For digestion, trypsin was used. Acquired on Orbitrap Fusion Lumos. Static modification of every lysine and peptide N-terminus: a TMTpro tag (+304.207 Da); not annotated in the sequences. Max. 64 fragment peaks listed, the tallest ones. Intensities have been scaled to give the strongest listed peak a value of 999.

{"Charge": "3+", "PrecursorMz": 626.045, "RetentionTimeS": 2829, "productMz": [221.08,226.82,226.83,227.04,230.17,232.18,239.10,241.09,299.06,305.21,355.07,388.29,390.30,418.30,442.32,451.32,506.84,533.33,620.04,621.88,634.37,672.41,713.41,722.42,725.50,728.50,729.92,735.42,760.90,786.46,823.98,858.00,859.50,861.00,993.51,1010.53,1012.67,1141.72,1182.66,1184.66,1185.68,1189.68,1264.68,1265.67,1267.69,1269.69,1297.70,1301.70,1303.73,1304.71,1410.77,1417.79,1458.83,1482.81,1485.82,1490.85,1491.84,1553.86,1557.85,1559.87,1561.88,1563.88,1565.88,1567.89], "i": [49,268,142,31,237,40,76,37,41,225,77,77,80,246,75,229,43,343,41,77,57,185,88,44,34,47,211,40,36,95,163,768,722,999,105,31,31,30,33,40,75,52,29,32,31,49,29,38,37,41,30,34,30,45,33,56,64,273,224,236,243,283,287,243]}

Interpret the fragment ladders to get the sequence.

Precursor m/z = 626.045, charge = 3+, neutral mass = 1875.113 Da.

y series, C-terminal residue first, counted from water plus a proton (19.018):
y1 451.32: +432.30 = K(+304.21)
y3 1012.67: +561.35 = maybe E + K(+304.21); order not shown
y4 1141.72: +129.05 = E
y ion 1458.83: +317.11 = maybe M + W; order not shown
Last y ion to whole peptide (MH+): 417.29 = L/I with the terminal +304.21

Beginning at a proton (1.007), read the b ions from the N-terminus:
b1 418.30: +417.29 = L/I with the terminal +304.21
b2 533.33: +115.03 = D
b3 634.37: +101.04 = T
b4 735.42: +101.05 = T
b6 993.51: +258.09 = a gap consistent with E + E
Gap between the last b ion and the whole peptide (MH+, less water): 864.60 = a gap consistent with K(+304.21) + K(+304.21)

Given the precursor mass, the b ion at 993.51 and the y ion at 1012.67 break bonds that are 129.05 apart: E
Given the precursor mass, the b ion at 993.51 and the y ion at 451.32 break bonds that are 432.30 apart: K(+304.21)

The peptide in the match is IDTTEEKK, at 1875.113 Da by calculation. Note that the steps do not separate L from I.

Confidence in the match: 0.99
Annotation:
- 533.33: b(2)
- 418.30: b(1)
- 451.32: y(1)
- 305.21: tag ion
- 729.92: y(7)²⁺
- 672.41: y(6)²⁺
- 993.51: b(6)
- 713.41: b(7)²⁺
- 390.30: a(1)
- 621.88: y(5)²⁺
- 442.32: y(2)²⁺
- 634.37: b(3)
- 506.84: y(3)²⁺
- 620.04: prec-H2O³⁺
- 735.42: b(4)
- 1012.67: y(3)
- 1141.72: y(4)
- 1458.83: y(7)